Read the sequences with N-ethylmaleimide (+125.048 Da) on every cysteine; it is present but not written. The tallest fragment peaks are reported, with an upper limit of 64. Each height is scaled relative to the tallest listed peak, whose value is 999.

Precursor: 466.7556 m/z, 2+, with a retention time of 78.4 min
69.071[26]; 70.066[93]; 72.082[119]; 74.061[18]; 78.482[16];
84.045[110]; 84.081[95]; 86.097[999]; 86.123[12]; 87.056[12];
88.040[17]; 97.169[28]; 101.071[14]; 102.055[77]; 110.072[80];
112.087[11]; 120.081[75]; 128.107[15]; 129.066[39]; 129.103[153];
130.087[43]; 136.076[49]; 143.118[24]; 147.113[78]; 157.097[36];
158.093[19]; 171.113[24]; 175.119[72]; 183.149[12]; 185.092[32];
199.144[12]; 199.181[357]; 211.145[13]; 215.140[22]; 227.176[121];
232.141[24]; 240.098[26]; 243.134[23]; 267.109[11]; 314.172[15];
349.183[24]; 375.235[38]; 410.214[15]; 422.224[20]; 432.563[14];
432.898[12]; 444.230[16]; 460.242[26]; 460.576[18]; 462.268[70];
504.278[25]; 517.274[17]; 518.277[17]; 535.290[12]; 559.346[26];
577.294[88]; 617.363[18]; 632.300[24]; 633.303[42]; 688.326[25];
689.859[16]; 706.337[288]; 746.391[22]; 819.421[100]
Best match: ILEDLSSR
Confidence: 99%
Other possibilities: -
Chemical formula: C39H69N11O15
Explained intensity: 61%
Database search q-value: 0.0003
Protein's organism: Drosophila melanogaster
Precursor neutral mass: 931.497 Da
Ion assignments: 84.05 immonium E-H2O, 86.10 immonium L/I, 88.04 immonium D, 102.06 immonium E, 112.09 immonium R-NH3, 158.09 y1-NH3, 175.12 y1, 199.18 a2, 215.14 LE-CO internal, 227.18 b2, 243.13 LE internal, 349.18 y3, 410.21 y7 2+, 462.27 y4, 577.29 y5, 688.33 y6-H2O, 706.34 y6, 819.42 y7

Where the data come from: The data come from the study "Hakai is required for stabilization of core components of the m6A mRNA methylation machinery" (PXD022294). Source species: Drosophila melanogaster. Sample conditions: strain: S2R+; material: cells; genotype: control knockdown (lacZ dsRNA). The protein sample was treated with trypsin for digestion. Instrument: Q Exactive Plus (fragmentation by HCD).